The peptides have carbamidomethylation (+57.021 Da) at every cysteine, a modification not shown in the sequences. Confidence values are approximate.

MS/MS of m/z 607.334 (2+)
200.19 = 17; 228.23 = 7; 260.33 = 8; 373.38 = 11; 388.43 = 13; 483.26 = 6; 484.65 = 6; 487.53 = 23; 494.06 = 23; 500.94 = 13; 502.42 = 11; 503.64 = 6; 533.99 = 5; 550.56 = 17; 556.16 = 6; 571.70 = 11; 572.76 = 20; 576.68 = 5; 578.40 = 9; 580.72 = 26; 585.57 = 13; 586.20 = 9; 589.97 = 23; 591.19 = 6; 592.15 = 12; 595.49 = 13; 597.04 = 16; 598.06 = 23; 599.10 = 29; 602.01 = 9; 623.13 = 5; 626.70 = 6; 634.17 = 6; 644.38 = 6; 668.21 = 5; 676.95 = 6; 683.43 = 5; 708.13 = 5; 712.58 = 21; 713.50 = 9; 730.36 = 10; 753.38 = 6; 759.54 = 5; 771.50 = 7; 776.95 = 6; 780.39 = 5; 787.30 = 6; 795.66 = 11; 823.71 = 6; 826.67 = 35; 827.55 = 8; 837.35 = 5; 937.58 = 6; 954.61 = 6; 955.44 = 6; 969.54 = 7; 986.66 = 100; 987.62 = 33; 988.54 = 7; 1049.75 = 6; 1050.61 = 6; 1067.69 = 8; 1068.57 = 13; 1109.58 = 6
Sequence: NLCNPIEIIK
Certainty: very high, 99%
Intensity explained: 43%; Backbone bonds with an ion: 6 of 9; Order taken from the database: N4-E7
Assigned peaks:
y2+ 260.33
y3+ 373.38
y7+ 826.67
y8+ 986.66
y8++ 494.06
y9++ 550.56
b2+ 228.23
b3+ 388.43
b8+ 954.61
b9+ 1067.69
y8-NH3+ 969.54
b8-NH3+ 937.58
b9-H2O+ 1049.75
a2+ 200.19
y4+ or b4+ 502.42
y6+ or b6+ 712.58
y7+ isotope 827.55
y8+ isotope 987.62

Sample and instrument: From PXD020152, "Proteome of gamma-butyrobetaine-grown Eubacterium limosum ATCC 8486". Sample organism: Eubacterium limosum. Experimental condition: strain: ATCC 8486; genome: CP019962.1; material: cells; treatment: gamma-butyrobetaine as growth substrate; dose: 50 mM; medium: defined anaerobic low salt medium. The digesting enzyme was trypsin. Analysis was carried out on Orbitrap Fusion. MS2 resolution: low (0.5 m/z tolerance).